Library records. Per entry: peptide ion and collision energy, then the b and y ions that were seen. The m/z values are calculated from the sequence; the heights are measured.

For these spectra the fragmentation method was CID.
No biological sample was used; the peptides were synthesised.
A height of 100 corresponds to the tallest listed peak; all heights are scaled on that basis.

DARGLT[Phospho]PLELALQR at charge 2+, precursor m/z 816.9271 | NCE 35
pk 303.18 1 y2
pk 343.17 2 b3
pk 400.19 1 b4
pk 416.26 2 y3
pk 487.30 3 y4
pk 513.28 4 b5
pk 560.79 2 y9^2
pk 573.78 2 b10^2
pk 600.38 9 y5
pk 617.33 2 y10^2
pk 645.84 1 y11^2
pk 665.84 1 b12^2
pk 694.29 3 b6
pk 729.43 5 y6
pk 759.41 64 y13^2
pk 791.34 1 b7
pk 904.43 2 b8
pk 939.56 100 y8
pk 1033.47 4 b9
pk 1120.58 2 y9
pk 1146.56 2 b10
pk 1217.59 1 b11
pk 1233.66 1 y10
pk 1290.68 2 y11
pk 1458.74 2 b13

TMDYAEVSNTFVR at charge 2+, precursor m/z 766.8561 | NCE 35
pk 233.10 2 b2
pk 274.19 4 y2
pk 348.12 9 b3
pk 421.26 12 y3
pk 511.19 7 b4
pk 511.77 4 y9^2
pk 522.30 16 y4
pk 582.22 16 b5
pk 636.35 30 y5
pk 650.81 7 y11^2
pk 711.27 25 b6
pk 716.33 2 y12^2
pk 723.38 100 y6
pk 810.33 37 b7
pk 822.45 51 y7
pk 897.37 12 b8
pk 951.49 42 y8
pk 1011.41 5 b9
pk 1022.53 32 y9
pk 1112.46 11 b10
pk 1185.59 12 y10
pk 1259.52 4 b11
pk 1300.62 19 y11
pk 1358.59 16 b12

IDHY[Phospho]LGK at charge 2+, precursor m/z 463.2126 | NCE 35
pk 147.11 1 y1
pk 204.13 3 y2
pk 229.12 5 b2
pk 317.22 5 y3
pk 349.16 100 y5^2
pk 366.18 6 b3
pk 406.67 37 y6^2
pk 560.25 17 y4
pk 609.21 4 b4
pk 697.31 20 y5
pk 722.29 7 b5
pk 779.31 11 b6
pk 812.33 10 y6

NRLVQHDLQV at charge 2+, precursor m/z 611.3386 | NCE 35
pk 246.14 4 y2
pk 271.15 2 b2
pk 359.23 3 y3
pk 384.24 2 b3
pk 432.23 16 b7^2
pk 474.26 2 y4
pk 476.27 5 y8^2
pk 483.30 12 b4
pk 488.77 14 b8^2
pk 552.80 100 b9^2
pk 554.32 3 y9^2
pk 739.37 2 y6
pk 748.42 10 b6
pk 838.44 1 y7
pk 863.45 12 b7
pk 951.53 1 y8
pk 976.53 13 b8

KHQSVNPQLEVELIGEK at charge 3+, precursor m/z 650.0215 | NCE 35
pk 266.16 4 b2
pk 276.16 1 y2
pk 333.18 15 y3
pk 347.69 2 b6^2
pk 394.22 6 b3
pk 396.21 5 b7^2
pk 446.26 15 y4
pk 458.75 3 y8^2
pk 460.24 34 b8^2
pk 515.29 7 y9^2
pk 516.78 48 b9^2
pk 559.34 17 y5
pk 579.32 4 y10^2
pk 580.32 13 b5
pk 581.30 38 b10^2
pk 627.85 100 y11^2
pk 630.84 41 b11^2
pk 684.87 9 y12^2
pk 688.39 27 y6
pk 694.36 40 b6
pk 695.36 29 b12^2
pk 734.41 2 y13^2
pk 751.90 22 b13^2
pk 777.92 7 y14^2
pk 787.46 36 y7
pk 791.42 2 b7
pk 808.44 38 b14^2
pk 836.95 6 b15^2
pk 841.95 11 y15^2
pk 901.48 15 b16^2
pk 910.48 4 y16^2
pk 916.50 55 y8
pk 919.47 6 b8
pk 1029.58 42 y9
pk 1032.56 3 b9
pk 1157.64 2 y10
pk 1161.60 1 b10
pk 1254.69 3 y11

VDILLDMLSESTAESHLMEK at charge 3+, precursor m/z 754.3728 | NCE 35
pk 328.19 9 b3
pk 329.17 1 y5^2
pk 441.27 7 b4
pk 554.35 7 b5
pk 566.77 2 y10^2
pk 631.29 3 y11^2
pk 669.38 3 b6
pk 674.81 10 y12^2
pk 731.35 7 y13^2
pk 796.87 10 y14^2
pk 800.42 2 b7
pk 854.38 65 y15^2
pk 910.92 100 y16^2
pk 913.51 4 b8
pk 967.47 67 y17^2
pk 1024.01 47 y18^2
pk 1081.52 10 y19^2

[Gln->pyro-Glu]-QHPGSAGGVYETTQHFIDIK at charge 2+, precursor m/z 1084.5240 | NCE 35
pk 375.22 2 y3
pk 403.17 1 b4
pk 488.31 2 y4
pk 490.20 2 b5
pk 561.24 2 b6
pk 618.26 2 b7
pk 635.38 4 y5
pk 675.28 4 b8
pk 747.39 2 y12^2
pk 767.34 7 b15^2
pk 772.44 6 y6
pk 774.35 11 b9
pk 775.90 4 y13^2
pk 840.87 5 b16^2
pk 883.44 4 y16^2
pk 897.42 8 b17^2
pk 900.49 2 y7
pk 937.42 8 b10
pk 954.93 100 b18^2
pk 960.48 43 y18^2
pk 1001.54 4 y8
pk 1011.47 16 b19^2
pk 1066.46 10 b11
pk 1102.59 6 y9
pk 1167.51 1 b12
pk 1231.63 5 y10
pk 1394.70 11 y11
pk 1396.61 8 b14
pk 1493.76 2 y12
pk 1533.67 4 b15
pk 1550.78 2 y13
pk 1607.81 6 y14
pk 1678.84 2 y15
pk 1680.74 3 b16
pk 1765.88 1 y16
pk 1793.82 3 b17
pk 1908.85 2 b18

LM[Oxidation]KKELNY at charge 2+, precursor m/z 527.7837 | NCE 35
pk 182.08 81 y1
pk 261.13 15 b2
pk 296.12 13 y2
pk 380.23 17 b6^2
pk 389.22 4 b3
pk 397.72 11 y6^2
pk 409.21 9 y3
pk 437.25 100 b7^2
pk 471.24 43 y7^2
pk 517.32 9 b4
pk 646.36 45 b5
pk 666.35 17 y5
pk 759.44 30 b6
pk 794.44 53 y6
pk 873.49 92 b7

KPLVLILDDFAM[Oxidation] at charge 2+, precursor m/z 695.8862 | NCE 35
pk 226.15 3 b2
pk 237.09 12 y2
pk 339.24 5 b3
pk 384.16 9 y3
pk 438.31 28 b4
pk 499.19 12 y4
pk 551.39 29 b5
pk 577.84 3 b10^2
pk 613.36 7 b11^2
pk 614.21 29 y5
pk 664.48 100 b6
pk 727.30 59 y6
pk 777.56 31 b7
pk 840.38 24 y7
pk 892.59 20 b8
pk 953.46 32 y8
pk 1007.61 15 b9
pk 1052.53 5 y9
pk 1154.68 31 b10
pk 1165.62 2 y10
pk 1225.72 76 b11

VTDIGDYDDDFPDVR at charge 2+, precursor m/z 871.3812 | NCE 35
pk 274.19 30 y2
pk 316.15 11 b3
pk 389.21 3 y3
pk 429.23 10 b4
pk 486.26 73 b5
pk 601.28 11 b6
pk 633.34 34 y5
pk 657.27 4 y11^2
pk 713.81 21 y12^2
pk 748.36 16 y6
pk 764.35 18 b7
pk 771.32 25 y13^2
pk 821.85 11 y14^2
pk 863.39 25 y7
pk 879.37 2 b8
pk 978.42 47 y8
pk 994.40 11 b9
pk 1109.43 24 b10
pk 1141.48 38 y9
pk 1256.50 75 b11
pk 1313.53 100 y11
pk 1353.55 3 b12
pk 1426.61 11 y12
pk 1468.58 15 b13
pk 1541.64 7 y13
pk 1567.64 10 b14

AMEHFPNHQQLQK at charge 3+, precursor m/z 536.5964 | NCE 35
pk 203.08 13 b2
pk 258.66 7 y4^2
pk 275.17 4 y2
pk 322.69 3 y5^2
pk 332.13 5 b3
pk 357.16 3 b6^2
pk 388.26 8 y3
pk 391.22 21 y6^2
pk 414.18 9 b7^2
pk 448.24 5 y7^2
pk 469.19 69 b4
pk 482.71 31 b8^2
pk 496.77 45 y8^2
pk 516.31 23 y4
pk 546.74 12 b9^2
pk 570.30 63 y9^2
pk 610.77 33 b10^2
pk 616.25 24 b5
pk 638.83 80 y10^2
pk 644.37 31 y5
pk 667.31 39 b11^2
pk 703.35 100 y11^2
pk 713.31 3 b6
pk 731.34 73 b12^2
pk 768.87 16 y12^2
pk 781.43 7 y6
pk 827.35 9 b7
pk 964.41 4 b8
pk 992.53 16 y8
pk 1139.60 4 y9

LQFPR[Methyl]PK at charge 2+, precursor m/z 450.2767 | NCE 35
pk 242.15 47 b2
pk 244.17 2 y2
pk 328.70 3 b5^2
pk 329.71 6 y5^2
pk 377.22 2 b6^2
pk 389.22 16 b3
pk 393.73 11 y6^2
pk 414.28 4 y3
pk 486.27 2 b4
pk 511.34 50 y4
pk 656.39 4 b5
pk 658.40 100 y5
pk 786.46 2 y6

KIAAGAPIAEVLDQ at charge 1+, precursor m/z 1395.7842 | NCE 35
pk 512.32 3 b6
pk 674.34 1 y6
pk 722.46 7 b8
pk 793.49 6 b9
pk 884.47 20 y8
pk 922.54 13 b10
pk 955.51 2 y9
pk 1012.53 2 y10
pk 1021.60 27 b11
pk 1083.57 3 y11
pk 1134.69 27 b12
pk 1154.61 5 y12
pk 1249.72 100 b13
pk 1267.69 6 y13